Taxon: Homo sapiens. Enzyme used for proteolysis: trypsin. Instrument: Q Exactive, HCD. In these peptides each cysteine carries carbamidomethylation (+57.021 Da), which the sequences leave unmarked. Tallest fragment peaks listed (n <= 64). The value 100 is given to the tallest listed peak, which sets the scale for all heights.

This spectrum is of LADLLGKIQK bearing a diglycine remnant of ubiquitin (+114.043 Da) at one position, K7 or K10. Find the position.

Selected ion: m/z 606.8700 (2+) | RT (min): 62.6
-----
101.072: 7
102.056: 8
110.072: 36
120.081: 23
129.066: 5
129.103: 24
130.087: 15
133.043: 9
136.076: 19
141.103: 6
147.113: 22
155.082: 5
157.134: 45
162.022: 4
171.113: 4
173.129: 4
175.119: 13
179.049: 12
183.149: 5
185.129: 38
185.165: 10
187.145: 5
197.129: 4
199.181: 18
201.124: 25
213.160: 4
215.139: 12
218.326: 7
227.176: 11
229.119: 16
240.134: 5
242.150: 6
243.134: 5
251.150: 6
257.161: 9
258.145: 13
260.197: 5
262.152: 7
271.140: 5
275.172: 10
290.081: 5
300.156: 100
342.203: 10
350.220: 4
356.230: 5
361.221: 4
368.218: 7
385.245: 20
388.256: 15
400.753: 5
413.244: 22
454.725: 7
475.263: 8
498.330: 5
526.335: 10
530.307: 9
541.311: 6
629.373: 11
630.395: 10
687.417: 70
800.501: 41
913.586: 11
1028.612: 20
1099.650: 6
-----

K7 bears the modification, and the peptide is LADLLGK[GG]IQK. Checked against y(1)+ at 147.113, y(2)+ at 275.172 and y(3)+ at 388.256: K7 fits, no fit for K10.

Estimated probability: 99%
Labelled peaks:
* 101.072 = immonium Q
* 129.103 = y(1)-H2O+
* 130.087 = y(1)-NH3+
* 147.113 = y(1)+
* 157.134 = a(2)+
* 171.113 = internal-LG
* 185.129 = b(2)+
* 199.181 = internal-LL-CO
* 201.124 = internal-DL-CO
* 227.176 = internal-LL
* 229.119 = internal-DL
* 242.150 = internal-IQ
* 257.161 = y(2)-H2O+
* 258.145 = y(2)-NH3+
* 275.172 = y(2)+
* 300.156 = b(3)+
* 342.203 = internal-DLL
* 356.230 = internal-K[GG]I
* 385.245 = a(4)+
* 388.256 = y(3)+
* 400.753 = y(6)++
* 413.244 = b(4)+
* 526.335 = internal-LLGK[GG]
* 541.311 = internal-GK[GG]IQ
* 630.395 = y(4)+
* 687.417 = y(5)+
* 800.501 = y(6)+
* 913.586 = y(7)+
* 1028.612 = y(8)+
* 1099.650 = y(9)+